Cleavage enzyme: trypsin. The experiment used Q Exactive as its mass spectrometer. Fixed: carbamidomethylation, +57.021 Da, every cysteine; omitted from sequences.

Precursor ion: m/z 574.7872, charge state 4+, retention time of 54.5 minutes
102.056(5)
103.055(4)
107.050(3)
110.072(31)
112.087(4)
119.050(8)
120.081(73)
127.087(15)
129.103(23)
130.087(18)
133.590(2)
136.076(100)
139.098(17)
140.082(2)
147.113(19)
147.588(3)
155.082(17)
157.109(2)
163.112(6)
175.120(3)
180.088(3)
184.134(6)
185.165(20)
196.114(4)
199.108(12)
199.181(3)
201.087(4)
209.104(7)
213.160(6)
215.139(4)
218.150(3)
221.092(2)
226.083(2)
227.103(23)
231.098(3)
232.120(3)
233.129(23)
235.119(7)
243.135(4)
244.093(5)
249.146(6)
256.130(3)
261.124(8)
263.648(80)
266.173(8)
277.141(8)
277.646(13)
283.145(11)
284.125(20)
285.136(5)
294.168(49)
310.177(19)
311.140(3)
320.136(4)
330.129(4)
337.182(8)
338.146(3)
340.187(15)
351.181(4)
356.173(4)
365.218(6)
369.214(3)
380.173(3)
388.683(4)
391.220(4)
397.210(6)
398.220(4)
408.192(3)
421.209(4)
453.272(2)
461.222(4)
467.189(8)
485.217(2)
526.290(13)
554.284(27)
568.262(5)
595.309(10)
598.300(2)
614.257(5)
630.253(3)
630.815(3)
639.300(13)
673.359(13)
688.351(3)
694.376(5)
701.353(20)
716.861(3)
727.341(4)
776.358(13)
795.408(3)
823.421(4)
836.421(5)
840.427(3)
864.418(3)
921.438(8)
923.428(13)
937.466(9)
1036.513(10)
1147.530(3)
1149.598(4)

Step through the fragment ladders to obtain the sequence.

Charge 4+ and m/z 574.7872 put the neutral mass of the precursor at 2295.120 Da.

y ions read from the C-terminal end; the starting point is water plus a proton (19.018):
y1 147.113: +128.095 = K
y2 310.177: +163.064 = Y
y4 568.262: +258.085 = maybe E + E
y5 639.300: +71.038 = A
y6 776.358: +137.058 = H
y7 923.428: +147.070 = F
y8 1036.513: +113.085 = L/I
y9 1149.598: +113.085 = L/I
The gap from the last y ion to the whole peptide (MH+) is 1146.53, which corresponds to a stretch of undetermined residues

Series: b; read from: N-terminus; start: a proton (1.007):
b2 294.168: +293.161 = tentatively H + R, order unknown
b3 391.220: +97.052 = P
b4 554.284: +163.064 = Y
b5 701.353: +147.069 = F
b6 864.418: +163.065 = Y
b7 921.438: +57.020 = G
b9 1147.530: +226.092 = tentatively E + P, order unknown

What the steps support is (293.161 Da)PYFYG(226.092 Da)LLFHA(258.085 Da)YK; they leave the rest open. Each L may be isoleucine.

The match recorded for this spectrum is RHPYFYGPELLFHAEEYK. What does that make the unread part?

Gap 293.161 -> RH (293.160)
Gap 226.092 -> PE (226.095)
Gap 258.085 -> EE (258.085)
Whole peptide: calculated 2295.111 Da, measured 2295.120.

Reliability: 99%
Ions assigned:
ion	m/z
Imm-Y	136.08
Imm-F	120.08
b2	294.17
Imm-H	110.07
b4	554.28
internal-PY-CO	233.13
internal-PE	227.10
y1-H2O	129.10
internal-GPE	284.13
b5	701.35
y2	310.18
y1	147.11
y1-NH3	130.09
internal-GP	155.08
internal-GP-CO	127.09
internal-PEL	340.19
y5	639.30
y7	923.43
y6	776.36
b4²⁺	277.65
a5	673.36
a4	526.29
internal-PE-CO	199.11
internal-YF-CO	283.15
y8	1036.51
a2	266.17
b2-NH3	277.14
b7	921.44
internal-HAEE	467.19
internal-PY	261.12
internal-HA	209.10
internal-HP	235.12
internal-GPEL	397.21
Imm-E	102.06
internal-FH	285.14
a6	836.42
y4	568.26
Imm-R-NH3	112.09
y3-H2O	421.21
b3	391.22
b7²⁺	461.22
internal-AE	201.09
b3²⁺	196.11
internal-EL-CO	215.14
internal-LFH	398.22
internal-EL	243.14
y9	1149.60
b5²⁺	351.18
internal-HAE-H2O	320.14
y6²⁺	388.68
internal-AEE	330.13
internal-FHA	356.17
internal-HAE	338.15
y6-NH3²⁺	380.17
b10²⁺	630.82
b2²⁺	147.59
b6	864.42
internal-PYF	408.19
y12²⁺	716.86
internal-YF	311.14
b9	1147.53
y11²⁺	688.35
internal-FHAE	485.22
internal-YG	221.09
internal-PELL	453.27